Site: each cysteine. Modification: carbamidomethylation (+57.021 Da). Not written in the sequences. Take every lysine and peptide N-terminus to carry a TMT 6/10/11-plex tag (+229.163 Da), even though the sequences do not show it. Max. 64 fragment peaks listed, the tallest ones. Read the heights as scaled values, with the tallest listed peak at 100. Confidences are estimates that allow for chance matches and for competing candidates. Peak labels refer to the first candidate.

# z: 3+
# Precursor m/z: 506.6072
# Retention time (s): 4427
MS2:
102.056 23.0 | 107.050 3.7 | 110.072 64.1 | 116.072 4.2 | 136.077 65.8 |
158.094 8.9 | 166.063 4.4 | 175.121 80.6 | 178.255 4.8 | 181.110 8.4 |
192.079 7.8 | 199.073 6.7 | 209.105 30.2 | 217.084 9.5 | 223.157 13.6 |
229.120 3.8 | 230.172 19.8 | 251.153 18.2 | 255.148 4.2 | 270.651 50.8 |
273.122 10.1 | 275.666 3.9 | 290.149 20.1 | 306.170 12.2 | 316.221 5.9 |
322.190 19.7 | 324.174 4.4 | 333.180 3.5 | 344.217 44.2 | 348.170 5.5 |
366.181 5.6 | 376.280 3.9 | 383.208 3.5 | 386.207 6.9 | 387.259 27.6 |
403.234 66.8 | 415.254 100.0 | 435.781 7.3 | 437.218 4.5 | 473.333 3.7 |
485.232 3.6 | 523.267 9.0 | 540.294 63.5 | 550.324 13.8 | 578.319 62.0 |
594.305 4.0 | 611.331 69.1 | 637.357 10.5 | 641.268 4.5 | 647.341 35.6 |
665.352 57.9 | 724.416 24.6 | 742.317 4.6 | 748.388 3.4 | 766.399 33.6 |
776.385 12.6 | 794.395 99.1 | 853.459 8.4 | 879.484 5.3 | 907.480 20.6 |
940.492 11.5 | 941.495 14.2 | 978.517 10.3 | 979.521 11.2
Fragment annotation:
- y1, 175.12
- y2, 290.15
- y3, 403.23
- y4, 540.29
- y4^2, 270.65
- y5, 611.33
- y5^2, 306.17
- y6, 724.42
- y7, 853.46
- y8, 940.49
- b1, 344.22
- b2, 415.25
- b3, 578.32
- b4, 665.35
- b5, 794.40
- b6, 907.48
- b7, 978.52
- y1-17, 158.09
- y2-17, 273.12
- y3-17, 386.21
- y4-17, 523.27
- y5-17, 594.31
- b4-18, 647.34
- b5-18, 776.39
- a1, 316.22
- a2, 387.26
- a3, 550.32
- a4, 637.36
- a5, 766.40
- a6, 879.48
- int AH-28, 181.11
- int SE-18, 199.07
- int AH, 209.11
- int SE, 217.08
- int HL-28, 223.16
- int LD, 229.12
- int HL, 251.15
- int LAH, 322.19
- int HLD, 366.18
- int AHLD, 437.22
- E immonium, 102.06
- H immonium, 110.07
- Y immonium, 136.08
- tag ion, 230.17
- b7 13C, 979.52
Match: NAYSELAHLDR (prob. 99%)
Chemical formula: C63[13C]4H105N18[15N]O21 | Calculated monoisotopic mass: 1516.7837 Da | Precursor error: +10.6 ppm | Share of listed intensity explained: 93% | Organism: Desulfitobacterium hafniense | Peptide ends: one end was not made by the enzyme | Order not fixed by the main ion series: none

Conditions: Organism of origin: Desulfitobacterium hafniense DCB-2. Peptides were produced with trypsin as the protease. The fragmentation method was HCD, and the measurements were made on Orbitrap Fusion Lumos.